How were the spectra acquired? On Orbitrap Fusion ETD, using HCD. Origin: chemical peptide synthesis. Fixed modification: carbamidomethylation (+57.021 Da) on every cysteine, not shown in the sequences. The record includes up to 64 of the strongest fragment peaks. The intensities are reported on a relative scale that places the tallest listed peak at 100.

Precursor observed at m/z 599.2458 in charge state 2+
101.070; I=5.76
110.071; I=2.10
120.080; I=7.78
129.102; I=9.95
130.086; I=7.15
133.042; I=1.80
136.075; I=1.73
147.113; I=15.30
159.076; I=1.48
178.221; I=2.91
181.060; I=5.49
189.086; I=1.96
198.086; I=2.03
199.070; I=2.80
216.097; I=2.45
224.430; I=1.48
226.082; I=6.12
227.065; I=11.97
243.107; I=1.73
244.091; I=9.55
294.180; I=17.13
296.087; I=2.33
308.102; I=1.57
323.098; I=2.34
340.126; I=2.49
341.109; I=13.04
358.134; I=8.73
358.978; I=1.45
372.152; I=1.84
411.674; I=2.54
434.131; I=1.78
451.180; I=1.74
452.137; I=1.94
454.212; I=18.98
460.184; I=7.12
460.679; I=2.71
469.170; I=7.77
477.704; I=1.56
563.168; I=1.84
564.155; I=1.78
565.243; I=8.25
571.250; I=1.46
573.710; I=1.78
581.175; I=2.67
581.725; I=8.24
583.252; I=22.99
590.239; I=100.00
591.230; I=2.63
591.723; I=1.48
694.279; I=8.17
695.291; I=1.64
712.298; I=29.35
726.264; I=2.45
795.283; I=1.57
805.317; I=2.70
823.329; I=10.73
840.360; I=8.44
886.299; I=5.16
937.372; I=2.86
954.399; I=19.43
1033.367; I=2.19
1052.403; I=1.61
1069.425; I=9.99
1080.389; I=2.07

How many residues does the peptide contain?
Residues: 9.

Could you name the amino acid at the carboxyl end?
Lysine [K].

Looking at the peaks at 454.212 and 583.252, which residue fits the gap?
Difference 129.040, in line with glutamate (E) (residue mass 129.043).

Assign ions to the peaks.
m/z 147.113: y1
m/z 294.180: y2
m/z 454.212: y3
m/z 583.252: y4
m/z 712.298: y5
m/z 840.360: y6
m/z 954.399: y7
m/z 477.704: y7^2
m/z 1069.425: y8
m/z 244.091: b2
m/z 358.134: b3
m/z 129.102: y1-H2O
m/z 130.086: y1-NH3
m/z 565.243: y4-H2O
m/z 694.279: y5-H2O
m/z 823.329: y6-NH3
m/z 411.674: y6-H2O^2
m/z 937.372: y7-NH3
m/z 1052.403: y8-NH3
m/z 226.082: b2-H2O
m/z 227.065: b2-NH3
m/z 340.126: b3-H2O
m/z 341.109: b3-NH3
m/z 469.170: b4-NH3
m/z 726.264: b6-H2O
m/z 886.299: b7-H2O
m/z 1033.367: b8-H2O
m/z 101.070: a1
m/z 216.097: a2
m/z 590.239: prec-H2O^2
m/z 243.107: int(NQ)
m/z 308.102: int(CF)
m/z 372.152: int(NQE)
m/z 120.080: imm(F)
m/z 133.042: imm(C(cam))
m/z 695.291: y5-H2O M+1

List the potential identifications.
1. QDNQEECFK, 99%